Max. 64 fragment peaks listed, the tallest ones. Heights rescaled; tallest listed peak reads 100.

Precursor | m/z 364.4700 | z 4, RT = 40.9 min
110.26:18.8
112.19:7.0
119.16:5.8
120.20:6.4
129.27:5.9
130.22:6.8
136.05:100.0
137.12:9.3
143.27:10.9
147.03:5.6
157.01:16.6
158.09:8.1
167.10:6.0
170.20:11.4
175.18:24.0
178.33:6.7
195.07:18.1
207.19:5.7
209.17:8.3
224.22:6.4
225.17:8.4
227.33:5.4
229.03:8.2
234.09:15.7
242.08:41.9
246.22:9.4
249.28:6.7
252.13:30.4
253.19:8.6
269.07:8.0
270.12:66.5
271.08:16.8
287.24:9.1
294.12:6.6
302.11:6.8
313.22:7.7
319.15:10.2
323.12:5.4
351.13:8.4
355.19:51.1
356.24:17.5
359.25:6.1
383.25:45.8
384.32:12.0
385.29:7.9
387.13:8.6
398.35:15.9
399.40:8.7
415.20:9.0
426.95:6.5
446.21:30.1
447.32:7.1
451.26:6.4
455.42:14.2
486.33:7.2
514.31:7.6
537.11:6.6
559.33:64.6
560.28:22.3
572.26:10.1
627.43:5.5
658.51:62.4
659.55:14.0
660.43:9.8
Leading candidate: RLIYGGHVISLAR
Confidence: 99%
Theoretical neutral mass: 1453.8518 Da
Mass error: -0.6 ppm
Share of listed intensity explained: 60%
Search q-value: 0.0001
Order not shown by the fragments: R1-L2
Ion assignments: 136.05 [immonium Y], 270.12 [b2], 559.33 [y5], 658.51 [y6], 355.19 [a3], 383.25 [b3], 242.08 [a2], 252.13 [b2-H2O], 446.21 [y4], 175.18 [y1], 560.28 [y5 13C], 398.35 [y7++], 455.42 [y9++], 659.55 [y6 13C], 384.32 [b3 13C], 246.22 [y2], 447.32 [y4 13C], 359.25 [y3]

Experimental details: The sample material stems from Methylorubrum extorquens PA1. Sample details: strain: PA1; material: bacterial cells. Digestion of the proteins employed trypsin. Fragmentation was carried out by HCD, with Orbitrap Fusion as the instrument. Low-resolution MS/MS; allow 0.5 m/z on fragment masses.